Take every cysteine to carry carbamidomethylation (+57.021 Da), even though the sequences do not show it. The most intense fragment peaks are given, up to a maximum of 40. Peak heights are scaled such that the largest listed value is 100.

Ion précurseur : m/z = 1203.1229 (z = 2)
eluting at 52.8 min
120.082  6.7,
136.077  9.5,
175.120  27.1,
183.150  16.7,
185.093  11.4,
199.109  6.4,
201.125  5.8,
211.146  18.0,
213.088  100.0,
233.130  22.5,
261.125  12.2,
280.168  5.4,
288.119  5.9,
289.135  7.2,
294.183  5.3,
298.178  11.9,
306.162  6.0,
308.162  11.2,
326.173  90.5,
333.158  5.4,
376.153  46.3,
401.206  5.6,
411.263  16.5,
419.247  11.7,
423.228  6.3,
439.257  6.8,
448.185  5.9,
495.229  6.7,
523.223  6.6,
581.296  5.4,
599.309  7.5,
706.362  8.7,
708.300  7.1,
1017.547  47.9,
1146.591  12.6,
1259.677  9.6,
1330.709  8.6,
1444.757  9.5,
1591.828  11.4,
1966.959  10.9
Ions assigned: y1 175.120, y2 306.162, y3 419.247, y6 706.362, y9 1017.547, y10 1146.591, y11 1259.677, y12 1330.709, y13 1444.757, y14 1591.828, y17 1966.959, b2 211.146, b3 326.173, b4 439.257, y2-NH3 289.135, b3-H2O 308.162, a2 183.150, a3 298.178, a4 411.263, internal PD-CO 185.093, internal PT 199.109, internal IS 201.125, internal PD 213.088, internal PY-CO 233.130, internal PY 261.125, internal SAE 288.119, internal FNA 333.158, internal PYD 376.153, internal ISAE 401.206, internal PDLP 423.228, internal DFNA 448.185, internal PYDF 523.223, internal PTISAE 599.309, internal PYDFNA 708.300, F immonium 120.082, Y immonium 136.077
Interpretation: LPDLPYDFNALEPTISAEIMR
Conf.: 99%
Close rivals: n/a
Mods: none | Formula: C109H169N25O34S | Mass error: +13.6 ppm | Share of listed intensity explained: 96% | Backbone bonds with an ion: 13 of 20 | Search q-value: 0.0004 | Precursor neutral mass: 2404.231 Da | Order taken from the database: L1-P2, P5-D7, P13-I15, S16-E18

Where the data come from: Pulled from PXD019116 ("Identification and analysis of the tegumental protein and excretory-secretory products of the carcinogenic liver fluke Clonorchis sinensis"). Species listed for the study: Rattus norvegicus and Clonorchis sinensis. Experimental condition: time: adult stage. The proteins had been digested by trypsin. Data acquired on LTQ Orbitrap Elite.